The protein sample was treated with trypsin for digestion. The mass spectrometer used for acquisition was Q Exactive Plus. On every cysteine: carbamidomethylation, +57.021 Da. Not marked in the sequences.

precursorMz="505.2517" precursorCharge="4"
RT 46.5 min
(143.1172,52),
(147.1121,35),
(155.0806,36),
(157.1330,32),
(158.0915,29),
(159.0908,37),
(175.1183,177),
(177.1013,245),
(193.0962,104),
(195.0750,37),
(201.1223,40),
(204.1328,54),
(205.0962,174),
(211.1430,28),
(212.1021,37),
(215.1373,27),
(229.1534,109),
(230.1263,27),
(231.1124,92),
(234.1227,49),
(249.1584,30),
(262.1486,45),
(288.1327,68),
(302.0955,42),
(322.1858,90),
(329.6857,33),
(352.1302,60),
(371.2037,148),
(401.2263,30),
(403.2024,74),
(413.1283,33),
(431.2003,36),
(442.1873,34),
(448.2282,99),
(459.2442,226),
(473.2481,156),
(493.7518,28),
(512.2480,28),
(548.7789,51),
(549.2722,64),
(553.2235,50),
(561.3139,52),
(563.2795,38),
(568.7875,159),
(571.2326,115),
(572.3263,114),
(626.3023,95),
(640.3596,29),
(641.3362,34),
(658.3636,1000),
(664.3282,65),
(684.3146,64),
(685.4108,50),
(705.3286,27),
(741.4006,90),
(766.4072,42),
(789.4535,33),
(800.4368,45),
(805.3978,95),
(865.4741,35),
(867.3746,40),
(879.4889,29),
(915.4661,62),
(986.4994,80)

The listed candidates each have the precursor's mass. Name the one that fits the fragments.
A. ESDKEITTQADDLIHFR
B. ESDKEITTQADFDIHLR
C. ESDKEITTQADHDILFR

Which one? A, ESDKEITTQADDLIHFR. Matching b and y ions: 10 for A, 5 for B and 6 for C.

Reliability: firm, 99%
Peaks accounted for: y(3) = 459.2442, y(1) = 175.1183, b(5)-H2O = 571.2326, y(4) = 572.3263, y(2) = 322.1858, y(8) = 986.4994, y(9)-NH3 2+ = 549.2722, b(6)-H2O = 684.3146, y(7) = 915.4661, y(9)-H2O 2+ = 548.7789, y(5) = 685.4108, y(6) = 800.4368, int(ADD) = 302.0955, b(4)-H2O = 442.1873, y(1)-NH3 = 158.0915, y(8) 2+ = 493.7518, y(3) 2+ = 230.1263